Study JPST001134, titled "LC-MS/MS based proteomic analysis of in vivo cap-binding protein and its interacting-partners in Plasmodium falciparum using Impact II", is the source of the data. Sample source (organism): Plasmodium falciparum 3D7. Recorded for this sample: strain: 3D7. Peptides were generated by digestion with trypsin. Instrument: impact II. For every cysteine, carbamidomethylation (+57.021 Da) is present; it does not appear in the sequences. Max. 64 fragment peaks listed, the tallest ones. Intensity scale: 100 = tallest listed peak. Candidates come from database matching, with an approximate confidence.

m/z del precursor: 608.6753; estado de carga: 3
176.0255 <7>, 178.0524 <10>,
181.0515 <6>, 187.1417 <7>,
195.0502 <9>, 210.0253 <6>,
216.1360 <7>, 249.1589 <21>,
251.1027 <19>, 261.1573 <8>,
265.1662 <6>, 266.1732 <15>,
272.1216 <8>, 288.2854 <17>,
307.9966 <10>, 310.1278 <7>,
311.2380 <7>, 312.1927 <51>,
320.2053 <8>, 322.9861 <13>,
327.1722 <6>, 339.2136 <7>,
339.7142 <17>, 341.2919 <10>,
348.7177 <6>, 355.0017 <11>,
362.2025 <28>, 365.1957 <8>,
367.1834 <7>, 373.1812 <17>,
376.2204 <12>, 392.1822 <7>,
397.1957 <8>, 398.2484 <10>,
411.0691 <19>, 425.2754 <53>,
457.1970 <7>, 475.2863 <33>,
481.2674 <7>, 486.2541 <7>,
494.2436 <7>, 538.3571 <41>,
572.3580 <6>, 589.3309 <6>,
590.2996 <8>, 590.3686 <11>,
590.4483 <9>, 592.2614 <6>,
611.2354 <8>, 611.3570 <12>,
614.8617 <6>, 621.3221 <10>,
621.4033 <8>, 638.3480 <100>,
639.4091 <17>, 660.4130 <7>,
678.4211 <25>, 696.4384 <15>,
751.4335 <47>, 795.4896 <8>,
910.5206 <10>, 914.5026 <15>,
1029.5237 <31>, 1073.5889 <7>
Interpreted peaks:
261.16  y2
272.12  int. GVD
312.19  b3
362.20  y3
376.22  y6²⁺
392.18  int. DYL
425.28  b4
475.29  y4
538.36  b5
621.32  y5-NH3
621.40  b6-H2O
638.35  y5
639.41  b6
678.42  b7-H2O
696.44  b7
751.43  y6
795.49  b8
910.52  b9
914.50  y7
1029.52  y8
1073.59  b10
Ranked matches:
- (+42.01)-LVGIITGVDYLYLTNK, 90%
Calculated mass: 1823.0081 Da | Precursor error: -2.2 ppm | Share of listed intensity explained: 57% | Bond coverage: 12 of 15 | Measured neutral mass: 1823.004 Da | Residues whose order the peaks leave open: L1-G3, N15-K16